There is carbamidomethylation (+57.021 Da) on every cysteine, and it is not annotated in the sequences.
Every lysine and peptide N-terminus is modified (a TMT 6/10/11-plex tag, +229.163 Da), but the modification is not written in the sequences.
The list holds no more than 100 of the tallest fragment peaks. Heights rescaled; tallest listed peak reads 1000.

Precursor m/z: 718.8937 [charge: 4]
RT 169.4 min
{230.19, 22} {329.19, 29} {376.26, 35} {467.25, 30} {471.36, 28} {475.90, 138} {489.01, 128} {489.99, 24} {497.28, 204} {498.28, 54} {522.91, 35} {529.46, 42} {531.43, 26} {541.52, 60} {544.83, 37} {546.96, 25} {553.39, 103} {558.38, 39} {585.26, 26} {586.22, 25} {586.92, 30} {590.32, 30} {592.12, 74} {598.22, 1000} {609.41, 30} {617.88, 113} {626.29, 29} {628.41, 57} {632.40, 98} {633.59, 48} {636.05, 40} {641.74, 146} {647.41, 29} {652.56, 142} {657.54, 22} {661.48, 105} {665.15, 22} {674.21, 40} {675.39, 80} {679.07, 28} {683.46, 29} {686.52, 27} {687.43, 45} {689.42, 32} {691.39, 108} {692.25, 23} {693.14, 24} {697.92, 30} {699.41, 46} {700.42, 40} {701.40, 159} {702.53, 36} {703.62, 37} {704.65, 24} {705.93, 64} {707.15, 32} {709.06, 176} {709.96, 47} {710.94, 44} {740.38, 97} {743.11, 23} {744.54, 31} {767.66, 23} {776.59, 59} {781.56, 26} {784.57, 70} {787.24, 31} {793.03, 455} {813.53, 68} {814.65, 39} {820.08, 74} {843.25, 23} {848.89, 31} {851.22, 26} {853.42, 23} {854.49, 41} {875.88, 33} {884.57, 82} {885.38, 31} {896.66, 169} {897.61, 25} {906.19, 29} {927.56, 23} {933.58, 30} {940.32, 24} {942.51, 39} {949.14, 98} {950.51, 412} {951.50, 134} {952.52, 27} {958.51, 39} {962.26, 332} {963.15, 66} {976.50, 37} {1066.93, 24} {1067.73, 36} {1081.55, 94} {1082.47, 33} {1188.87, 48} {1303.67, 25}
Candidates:
1) SIVVANYEESIKMPINEPAPGR (99%)
Molecular formula: C122[13C]8H212N30[15N]2O38S
Theoretical neutral mass: 2871.5570 Da
Precursor error: -3.9 ppm
Matched intensity: 39%
Protein: 4-hydroxyphenylpyruvate dioxygenase (Hpd, P32755)
Precursor neutral mass: 2871.546 Da
Fragment matches: y9 (950.51), b13 2+ (962.26), y5 (497.28), b11-H2O 2+ (709.06), b12 2+ (896.66), y9 2+ (475.90), y9 13C (951.50), b7 2+ (489.01), b9 2+ (617.88), b10 2+ (661.48), b8 2+ (553.39), y15 2+ (949.14), y7 (740.38), y10 (1081.55), y14 2+ (884.57), b6 (813.53), b4 (628.41), y5 13C (498.28), b5 (699.41), b3 (529.46), b6 13C (814.65), b7 (976.50), y10 13C (1082.47), y6 (626.29), y3 (329.19), y8 (853.42)

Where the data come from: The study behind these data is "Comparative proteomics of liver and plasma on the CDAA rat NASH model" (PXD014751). The sample analysed here came from Rattus norvegicus. Recorded for this sample: strain: Han Wistar (RjHan:WI); time: 12 weeks on diet; diet: CDAA and CSAA animals mixed in one TMT plex. Proteins were digested with trypsin. Spectra from Orbitrap Fusion Lumos, fragmentation method CID. The fragment scans are low resolution (about ±0.5 m/z).